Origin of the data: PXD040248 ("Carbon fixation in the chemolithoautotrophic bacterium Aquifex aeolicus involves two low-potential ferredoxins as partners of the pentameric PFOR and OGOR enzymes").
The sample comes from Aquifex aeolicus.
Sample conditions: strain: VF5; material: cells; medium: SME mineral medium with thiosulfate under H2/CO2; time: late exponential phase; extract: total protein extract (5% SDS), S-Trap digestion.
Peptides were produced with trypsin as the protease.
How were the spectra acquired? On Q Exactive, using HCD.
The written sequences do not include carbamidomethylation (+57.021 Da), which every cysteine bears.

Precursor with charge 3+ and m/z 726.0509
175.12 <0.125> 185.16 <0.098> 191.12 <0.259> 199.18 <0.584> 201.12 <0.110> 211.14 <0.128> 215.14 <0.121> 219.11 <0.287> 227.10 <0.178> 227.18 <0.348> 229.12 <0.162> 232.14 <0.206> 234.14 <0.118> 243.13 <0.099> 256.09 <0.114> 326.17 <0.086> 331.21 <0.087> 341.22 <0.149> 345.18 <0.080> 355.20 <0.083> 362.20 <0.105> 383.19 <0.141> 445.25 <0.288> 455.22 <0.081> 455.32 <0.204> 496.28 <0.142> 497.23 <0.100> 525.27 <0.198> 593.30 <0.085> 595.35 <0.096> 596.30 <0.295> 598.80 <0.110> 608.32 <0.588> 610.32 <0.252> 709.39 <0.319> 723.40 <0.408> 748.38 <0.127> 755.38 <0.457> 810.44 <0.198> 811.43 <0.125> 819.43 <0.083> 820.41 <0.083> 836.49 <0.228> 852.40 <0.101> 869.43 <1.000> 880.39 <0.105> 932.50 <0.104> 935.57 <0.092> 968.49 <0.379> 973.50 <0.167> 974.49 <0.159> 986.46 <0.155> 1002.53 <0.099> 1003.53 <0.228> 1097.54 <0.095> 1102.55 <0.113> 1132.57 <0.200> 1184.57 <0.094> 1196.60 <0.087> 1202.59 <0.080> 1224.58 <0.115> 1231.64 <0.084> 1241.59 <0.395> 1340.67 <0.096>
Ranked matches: {"IINPEGVLVGSEVNFYNVGR": "99%"}
Chemical formula: C98H154N26O30
Monoisotopic mass: 2175.1324 Da
Mass error: -0.7 ppm
Explained intensity: 52%
Specificity: one end was not made by the enzyme
Peak labels:
175.12 <0.125> [y1+] 185.16 <0.098> [unknown] 191.12 <0.259> [unknown] 199.18 <0.584> [a2+] 201.12 <0.110> [int EV-CO] 211.14 <0.128> [unknown] 215.14 <0.121> [unknown] 219.11 <0.287> [unknown] 227.10 <0.178> [int PE] 227.18 <0.348> [b2+] 229.12 <0.162> [int EV] 232.14 <0.206> [y2+] 234.14 <0.118> [unknown] 243.13 <0.099> [unknown] 256.09 <0.114> [unknown] 326.17 <0.086> [unknown] 331.21 <0.087> [y3+] 341.22 <0.149> [b3+] 345.18 <0.080> [unknown] 355.20 <0.083> [unknown] 362.20 <0.105> [unknown] 383.19 <0.141> [int PEGV] 445.25 <0.288> [y4+] 455.22 <0.081> [unknown] 455.32 <0.204> [unknown] 496.28 <0.142> [unknown] 497.23 <0.100> [unknown] 525.27 <0.198> [unknown] 593.30 <0.085> [unknown] 595.35 <0.096> [int PEGVLV] 596.30 <0.295> [unknown] 598.80 <0.110> [unknown] 608.32 <0.588> [y5+] 610.32 <0.252> [unknown] 709.39 <0.319> [unknown] 723.40 <0.408> [b7+] 748.38 <0.127> [unknown] 755.38 <0.457> [y6+] 810.44 <0.198> [unknown] 811.43 <0.125> [unknown] 819.43 <0.083> [unknown] 820.41 <0.083> [unknown] 836.49 <0.228> [b8+] 852.40 <0.101> [y7-NH3+] 869.43 <1.000> [y7+] 880.39 <0.105> [unknown] 932.50 <0.104> [unknown] 935.57 <0.092> [unknown] 968.49 <0.379> [y8+] 973.50 <0.167> [unknown] 974.49 <0.159> [unknown] 986.46 <0.155> [unknown] 1002.53 <0.099> [unknown] 1003.53 <0.228> [unknown] 1097.54 <0.095> [y9+] 1102.55 <0.113> [unknown] 1132.57 <0.200> [unknown] 1184.57 <0.094> [y10+] 1196.60 <0.087> [unknown] 1202.59 <0.080> [unknown] 1224.58 <0.115> [unknown] 1231.64 <0.084> [unknown] 1241.59 <0.395> [y11+] 1340.67 <0.096> [y12+]